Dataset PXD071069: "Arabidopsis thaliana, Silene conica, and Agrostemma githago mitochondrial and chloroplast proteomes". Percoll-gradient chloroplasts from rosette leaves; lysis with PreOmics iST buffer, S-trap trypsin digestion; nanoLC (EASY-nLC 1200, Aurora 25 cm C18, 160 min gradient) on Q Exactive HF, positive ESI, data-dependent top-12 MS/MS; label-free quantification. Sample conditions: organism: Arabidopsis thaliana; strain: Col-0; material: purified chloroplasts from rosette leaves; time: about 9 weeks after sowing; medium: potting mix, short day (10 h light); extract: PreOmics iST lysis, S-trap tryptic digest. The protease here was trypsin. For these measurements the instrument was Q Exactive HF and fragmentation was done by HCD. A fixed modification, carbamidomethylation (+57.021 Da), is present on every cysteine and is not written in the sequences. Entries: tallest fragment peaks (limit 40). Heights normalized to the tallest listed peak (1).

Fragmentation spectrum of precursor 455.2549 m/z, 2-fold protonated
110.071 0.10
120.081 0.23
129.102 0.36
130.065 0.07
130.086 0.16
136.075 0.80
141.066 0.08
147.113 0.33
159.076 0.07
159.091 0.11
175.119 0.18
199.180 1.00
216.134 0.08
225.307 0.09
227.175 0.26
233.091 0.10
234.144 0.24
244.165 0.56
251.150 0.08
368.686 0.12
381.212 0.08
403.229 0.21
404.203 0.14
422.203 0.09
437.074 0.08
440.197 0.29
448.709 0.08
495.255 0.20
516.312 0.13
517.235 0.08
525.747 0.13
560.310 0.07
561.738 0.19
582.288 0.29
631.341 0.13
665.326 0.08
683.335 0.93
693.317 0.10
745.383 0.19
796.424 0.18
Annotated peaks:
- imm. F, 120.081
- y1-H2O, 129.102
- y1-NH3, 130.086
- y1, 147.113
- a2, 199.180
- y2-H2O, 216.134
- b2, 227.175
- y2, 234.144
- y3, 381.212
- y5, 495.255
- y6, 582.288
- y7-H2O, 665.326
- y7, 683.335
- b8-H2O, 745.383
- y8, 796.424
Possible sequences:
#1 LLTSGGFSK - almost certain
Modified residues: none | Explained intensity: 53% | Bonds covered: 7 of 8 | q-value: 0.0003 | Residues whose order the peaks leave open: none